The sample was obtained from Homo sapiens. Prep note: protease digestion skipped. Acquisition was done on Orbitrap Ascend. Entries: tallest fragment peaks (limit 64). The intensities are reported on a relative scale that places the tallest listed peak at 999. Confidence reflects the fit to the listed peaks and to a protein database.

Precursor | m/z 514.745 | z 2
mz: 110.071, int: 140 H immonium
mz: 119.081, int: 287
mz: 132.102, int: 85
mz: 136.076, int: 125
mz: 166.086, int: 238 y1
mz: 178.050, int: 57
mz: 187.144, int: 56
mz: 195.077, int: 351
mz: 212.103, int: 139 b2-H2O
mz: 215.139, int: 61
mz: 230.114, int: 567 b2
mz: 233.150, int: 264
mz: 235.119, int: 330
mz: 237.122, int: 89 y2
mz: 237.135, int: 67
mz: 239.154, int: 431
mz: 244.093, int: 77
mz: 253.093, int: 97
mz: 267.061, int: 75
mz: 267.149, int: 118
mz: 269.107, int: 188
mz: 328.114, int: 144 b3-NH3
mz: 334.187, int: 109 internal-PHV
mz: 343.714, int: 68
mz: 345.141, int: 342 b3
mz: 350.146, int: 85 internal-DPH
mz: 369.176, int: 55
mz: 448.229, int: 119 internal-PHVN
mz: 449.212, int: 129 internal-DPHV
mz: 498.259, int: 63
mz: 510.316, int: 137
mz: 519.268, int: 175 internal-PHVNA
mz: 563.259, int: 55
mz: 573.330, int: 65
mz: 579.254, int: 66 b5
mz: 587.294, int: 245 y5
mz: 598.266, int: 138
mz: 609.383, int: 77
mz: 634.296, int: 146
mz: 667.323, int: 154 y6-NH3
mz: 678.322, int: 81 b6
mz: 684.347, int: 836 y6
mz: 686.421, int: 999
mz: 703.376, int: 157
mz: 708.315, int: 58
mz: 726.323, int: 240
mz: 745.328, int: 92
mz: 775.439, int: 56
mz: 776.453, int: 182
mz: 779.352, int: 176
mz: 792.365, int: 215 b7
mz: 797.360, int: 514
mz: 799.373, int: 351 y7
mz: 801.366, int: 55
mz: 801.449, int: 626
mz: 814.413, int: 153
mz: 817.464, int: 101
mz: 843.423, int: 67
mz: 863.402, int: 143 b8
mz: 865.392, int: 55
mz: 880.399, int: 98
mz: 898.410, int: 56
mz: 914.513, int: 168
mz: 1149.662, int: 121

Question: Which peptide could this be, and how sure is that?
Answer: TQDPHVNAF
Match confidence: very strong, 99%
Likely co-fragmented peptide: MHTVEQATL [z=2] - y1 132.102, y2 233.150, b2 269.107, b5 598.266, b6 726.323, b7 797.360, b8 898.410